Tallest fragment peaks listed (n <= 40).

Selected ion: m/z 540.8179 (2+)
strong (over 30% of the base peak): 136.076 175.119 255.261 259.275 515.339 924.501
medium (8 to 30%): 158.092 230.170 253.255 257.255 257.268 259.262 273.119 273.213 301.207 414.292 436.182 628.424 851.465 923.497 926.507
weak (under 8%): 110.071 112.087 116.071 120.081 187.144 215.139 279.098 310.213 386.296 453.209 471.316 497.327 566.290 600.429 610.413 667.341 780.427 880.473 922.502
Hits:
1. (tmt)-ALTLYDR, probability 99%
Monoisotopic mass: 1079.6178 Da; Matched intensity: 43%; Bonds covered: 5 of 6; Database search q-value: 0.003; Termini: one end was not made by the enzyme; Order taken from the database: Y5-D6
Fragment matches: 112.09 = imm. R-NH3; 136.08 = imm. Y; 158.09 = y1-NH3; 175.12 = y1; 230.17 = cleaved tag; 273.12 = y2-NH3; 273.21 = a1; 301.21 = b1; 386.30 = a2; 414.29 = b2; 436.18 = y3-NH3; 453.21 = y3; 497.33 = b3-H2O; 515.34 = b3; 566.29 = y4; 600.43 = a4; 610.41 = b4-H2O; 628.42 = b4; 667.34 = y5; 780.43 = y6

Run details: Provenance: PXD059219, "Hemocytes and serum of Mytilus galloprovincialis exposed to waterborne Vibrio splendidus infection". The sample under study is from Mytilus galloprovincialis. enzyme=trypsin. The instrument used was LTQ Orbitrap Elite.